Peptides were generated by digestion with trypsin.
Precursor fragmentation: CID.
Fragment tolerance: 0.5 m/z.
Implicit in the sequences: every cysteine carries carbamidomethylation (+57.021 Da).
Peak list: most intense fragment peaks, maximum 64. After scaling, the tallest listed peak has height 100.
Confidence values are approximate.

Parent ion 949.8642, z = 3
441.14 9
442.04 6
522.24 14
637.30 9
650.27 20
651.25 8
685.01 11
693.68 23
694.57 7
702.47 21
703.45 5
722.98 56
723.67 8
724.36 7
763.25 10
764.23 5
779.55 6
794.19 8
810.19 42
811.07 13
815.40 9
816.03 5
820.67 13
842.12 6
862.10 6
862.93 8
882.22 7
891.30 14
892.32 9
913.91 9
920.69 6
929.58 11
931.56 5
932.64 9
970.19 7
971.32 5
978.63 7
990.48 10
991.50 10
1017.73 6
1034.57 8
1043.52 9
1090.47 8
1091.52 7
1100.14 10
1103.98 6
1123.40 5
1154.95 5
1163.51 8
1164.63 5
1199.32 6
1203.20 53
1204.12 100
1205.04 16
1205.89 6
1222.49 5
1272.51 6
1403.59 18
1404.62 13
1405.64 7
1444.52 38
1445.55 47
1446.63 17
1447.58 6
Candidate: LPAKPQNIQNVSIPEDLVQIQAYLR (confidence 99%)
Modified residues: none | Formula: C128H211N35O38 | Matched intensity: 35% | Backbone bonds with an ion: 8 of 24
Matched peaks: y4 522.24, b12-NH3^2 or b12-H2O^2 637.30, y5 650.27, y5 iso1 651.25, b13^2 702.47, y12^2 722.98, y6 763.25, y6 iso1 764.23, y13^2 779.55, b15^2 815.40, y7 891.30, y7 iso1 892.32, y16^2 or b17^2 929.58, y8 or b9 990.48, b19^2 1043.52, b20-H2O^2 1090.47, b21^2 1163.51, b22^2 1199.32, b13 1403.59, b13 iso1 1404.62, y12 1444.52